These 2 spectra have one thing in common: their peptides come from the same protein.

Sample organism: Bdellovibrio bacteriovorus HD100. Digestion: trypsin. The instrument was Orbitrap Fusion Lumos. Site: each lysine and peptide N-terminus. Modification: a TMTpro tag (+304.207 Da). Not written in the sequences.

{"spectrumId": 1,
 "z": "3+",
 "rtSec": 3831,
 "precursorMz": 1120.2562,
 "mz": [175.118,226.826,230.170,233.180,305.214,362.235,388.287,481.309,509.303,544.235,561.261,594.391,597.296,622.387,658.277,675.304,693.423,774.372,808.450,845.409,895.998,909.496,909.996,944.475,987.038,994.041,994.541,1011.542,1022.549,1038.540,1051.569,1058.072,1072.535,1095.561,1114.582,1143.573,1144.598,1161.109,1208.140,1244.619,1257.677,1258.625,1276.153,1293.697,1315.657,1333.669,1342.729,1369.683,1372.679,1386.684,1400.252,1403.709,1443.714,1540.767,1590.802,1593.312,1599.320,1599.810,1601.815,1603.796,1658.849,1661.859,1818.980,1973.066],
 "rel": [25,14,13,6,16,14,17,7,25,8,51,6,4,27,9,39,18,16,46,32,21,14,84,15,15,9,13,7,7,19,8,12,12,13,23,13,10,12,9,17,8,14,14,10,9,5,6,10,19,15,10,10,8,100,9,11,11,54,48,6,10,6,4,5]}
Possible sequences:
* GFIADTEGYQKPAGATAQVAVNPSSDR: almost certain
Ion assignments: 175.12 y1 | 561.26 y5 | 675.30 y6 | 774.37 y7 | 845.41 y8 | 944.48 y9 | 1072.54 y10 | 1143.57 y11 | 1244.62 y12 | 1315.66 y13 | 1372.68 y14 | 1443.71 y15 | 1540.77 y16 | 1973.07 y17 | 987.04 y17++ | 1161.11 y20++ | 1276.15 y22++ | 1333.67 y23++ | 362.24 b1 | 509.30 b2 | 622.39 b3 | 693.42 b4 | 808.45 b5 | 909.50 b6 | 1038.54 b7 | 1095.56 b8 | 1258.63 b9 | 1386.68 b10 | 1818.98 b11 | 910.00 b11++ | 994.04 b13++ | 1022.55 b14++ | 1058.07 b15++ | 1208.14 b18++ | 1257.68 b19++ | 1342.73 b21++ | 544.24 y5-NH3 | 658.28 y6-NH3 | 481.31 a2 | 594.39 a3 | 1114.58 precursor-NH3+++ | 305.21 tag ion | 994.54 b13++ iso1

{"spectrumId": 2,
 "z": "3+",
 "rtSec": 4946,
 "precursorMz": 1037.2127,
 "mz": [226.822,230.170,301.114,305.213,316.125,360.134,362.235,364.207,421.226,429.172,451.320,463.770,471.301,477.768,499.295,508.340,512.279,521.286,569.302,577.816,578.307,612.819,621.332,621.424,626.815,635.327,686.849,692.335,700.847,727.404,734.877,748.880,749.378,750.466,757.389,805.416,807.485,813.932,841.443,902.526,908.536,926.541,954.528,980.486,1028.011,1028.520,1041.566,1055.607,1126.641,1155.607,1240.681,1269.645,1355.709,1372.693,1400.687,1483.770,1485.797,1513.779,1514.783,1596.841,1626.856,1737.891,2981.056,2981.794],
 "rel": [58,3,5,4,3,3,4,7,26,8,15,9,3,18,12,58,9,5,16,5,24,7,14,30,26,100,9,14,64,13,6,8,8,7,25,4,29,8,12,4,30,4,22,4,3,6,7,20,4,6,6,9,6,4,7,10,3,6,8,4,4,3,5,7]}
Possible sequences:
* GHLDNISNNMLLGADNAFTGEIGK: almost certain
Ion assignments: 451.32 y1 | 508.34 y2 | 621.42 y3 | 750.47 y4 | 807.49 y5 | 908.54 y6 | 1055.61 y7 | 1126.64 y8 | 1240.68 y9 | 1355.71 y10 | 1483.77 y12 | 1596.84 y13 | 362.24 b1 | 499.30 b2 | 727.40 b4 | 364.21 b4++ | 841.44 b5 | 421.23 b5++ | 954.53 b6 | 477.77 b6++ | 1041.57 b7 | 521.29 b7++ | 1155.61 b8 | 578.31 b8++ | 1269.65 b9 | 635.33 b9++ | 1400.69 b10 | 700.85 b10++ | 1513.78 b11 | 757.39 b11++ | 1626.86 b12 | 813.93 b12++ | 1028.01 b17++ | 512.28 b7-H2O++ | 569.30 b8-H2O++ | 626.82 b9-NH3++ | 692.34 b10-NH3++ | 748.88 b11-NH3++ | 805.42 b12-NH3++ | 1737.89 b14-NH3 | 471.30 a2 | 926.54 a6 | 1372.69 a10 | 301.11 int. ADN | 316.13 int. SNN | 360.13 int. NNM | 305.21 tag ion | 749.38 b11-NH3++ iso1 | 1028.52 b17++ iso1 | 1514.78 b11 iso1

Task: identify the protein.
Aconitate hydratase A (leuC, Q6MJJ3).

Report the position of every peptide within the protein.
GFIADTEGYQKPAGATAQVAVNPSSDR (512-538), GHLDNISNNMLLGADNAFTGEIGK (582-605).

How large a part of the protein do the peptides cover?
7% (51 of 752 residues).